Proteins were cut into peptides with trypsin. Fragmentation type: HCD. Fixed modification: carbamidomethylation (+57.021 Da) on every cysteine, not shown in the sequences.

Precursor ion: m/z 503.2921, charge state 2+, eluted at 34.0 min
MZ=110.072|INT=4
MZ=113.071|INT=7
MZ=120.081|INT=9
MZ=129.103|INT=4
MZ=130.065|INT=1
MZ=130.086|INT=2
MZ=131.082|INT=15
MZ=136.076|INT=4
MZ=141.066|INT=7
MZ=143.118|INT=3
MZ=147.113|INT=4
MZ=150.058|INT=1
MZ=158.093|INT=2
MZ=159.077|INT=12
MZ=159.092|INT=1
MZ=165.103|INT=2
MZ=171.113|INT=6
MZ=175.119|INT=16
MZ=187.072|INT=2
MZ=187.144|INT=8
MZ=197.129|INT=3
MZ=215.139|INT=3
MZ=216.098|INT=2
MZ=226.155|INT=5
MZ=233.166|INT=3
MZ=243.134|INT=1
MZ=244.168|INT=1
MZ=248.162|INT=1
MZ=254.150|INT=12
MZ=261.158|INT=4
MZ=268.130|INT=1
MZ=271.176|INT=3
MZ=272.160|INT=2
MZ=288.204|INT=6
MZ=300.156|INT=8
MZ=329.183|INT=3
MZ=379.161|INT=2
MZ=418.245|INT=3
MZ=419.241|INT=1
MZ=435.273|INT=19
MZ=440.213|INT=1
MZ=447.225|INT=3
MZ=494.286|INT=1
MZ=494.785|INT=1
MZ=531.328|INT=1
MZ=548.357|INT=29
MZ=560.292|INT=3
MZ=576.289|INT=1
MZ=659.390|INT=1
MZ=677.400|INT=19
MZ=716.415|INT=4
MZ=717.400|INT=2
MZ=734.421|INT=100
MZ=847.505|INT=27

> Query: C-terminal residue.
That is arginine (R).

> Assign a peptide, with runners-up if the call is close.
GTLGEIFLR
Certainty: 0.99

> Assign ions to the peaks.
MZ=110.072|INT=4 ?
MZ=113.071|INT=7 ?
MZ=120.081|INT=9 immonium F
MZ=129.103|INT=4 ?
MZ=130.065|INT=1 ?
MZ=130.086|INT=2 ?
MZ=131.082|INT=15 a2+
MZ=136.076|INT=4 ?
MZ=141.066|INT=7 b2-H2O+
MZ=143.118|INT=3 internal LG-CO
MZ=147.113|INT=4 ?
MZ=150.058|INT=1 ?
MZ=158.093|INT=2 y1-NH3+
MZ=159.077|INT=12 b2+
MZ=159.092|INT=1 ?
MZ=165.103|INT=2 ?
MZ=171.113|INT=6 internal LG
MZ=175.119|INT=16 y1+
MZ=187.072|INT=2 internal GE
MZ=187.144|INT=8 internal TL-CO
MZ=197.129|INT=3 internal TL-H2O
MZ=215.139|INT=3 internal TL
MZ=216.098|INT=2 ?
MZ=226.155|INT=5 ?
MZ=233.166|INT=3 internal IF-CO
MZ=243.134|INT=1 internal EI
MZ=244.168|INT=1 a3+
MZ=248.162|INT=1 ?
MZ=254.150|INT=12 b3-H2O+
MZ=261.158|INT=4 internal IF
MZ=268.130|INT=1 ?
MZ=271.176|INT=3 y2-NH3+
MZ=272.160|INT=2 b3+
MZ=288.204|INT=6 y2+
MZ=300.156|INT=8 internal LGE
MZ=329.183|INT=3 b4+
MZ=379.161|INT=2 ?
MZ=418.245|INT=3 y3-NH3+
MZ=419.241|INT=1 ?
MZ=435.273|INT=19 y3+
MZ=440.213|INT=1 b5-H2O+
MZ=447.225|INT=3 internal GEIF
MZ=494.286|INT=1 prec-H2O++
MZ=494.785|INT=1 prec-H2O++ M+1
MZ=531.328|INT=1 y4-NH3+
MZ=548.357|INT=29 y4+
MZ=560.292|INT=3 ?
MZ=576.289|INT=1 ?
MZ=659.390|INT=1 y5-H2O+
MZ=677.400|INT=19 y5+
MZ=716.415|INT=4 y6-H2O+
MZ=717.400|INT=2 y6-NH3+
MZ=734.421|INT=100 y6+
MZ=847.505|INT=27 y7+

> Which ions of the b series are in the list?
b2, b3 and b4.

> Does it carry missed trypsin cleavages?
Count: 0.

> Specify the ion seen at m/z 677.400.
The annotation at m/z 677.400 is y5+, which stands for the last 5 residues (EIFLR), charge 1+.